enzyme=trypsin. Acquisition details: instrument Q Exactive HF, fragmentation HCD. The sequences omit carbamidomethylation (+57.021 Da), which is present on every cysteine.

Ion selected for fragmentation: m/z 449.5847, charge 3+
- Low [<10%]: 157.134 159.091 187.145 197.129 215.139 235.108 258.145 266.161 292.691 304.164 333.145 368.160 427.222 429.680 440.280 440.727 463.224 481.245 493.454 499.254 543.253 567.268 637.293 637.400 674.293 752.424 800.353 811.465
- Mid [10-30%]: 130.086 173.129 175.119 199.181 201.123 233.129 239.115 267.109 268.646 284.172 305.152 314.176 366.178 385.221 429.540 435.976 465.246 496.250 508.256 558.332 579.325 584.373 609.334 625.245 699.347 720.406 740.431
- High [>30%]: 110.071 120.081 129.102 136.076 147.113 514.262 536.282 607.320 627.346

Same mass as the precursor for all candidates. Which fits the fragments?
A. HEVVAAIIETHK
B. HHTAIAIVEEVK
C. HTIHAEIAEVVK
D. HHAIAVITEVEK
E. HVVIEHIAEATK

Option A.

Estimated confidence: 0.99
Interpreted peaks:
  110.071 immonium H
  129.102 y1-H2O
  130.086 y1-NH3
  147.113 y1
  233.129 b4++
  239.115 a2
  266.161 y2-H2O
  267.109 b2
  268.646 b5++
  284.172 y2
  304.164 b6++
  314.176 y5++
  366.178 b3
  368.160 int. ETH
  385.221 y3
  465.246 b4
  496.250 y4-H2O
  514.262 y4
  536.282 b5
  579.325 a6
  607.320 b6
  609.334 y5-H2O
  627.346 y5
  720.406 b7
  740.431 y6
  811.465 y7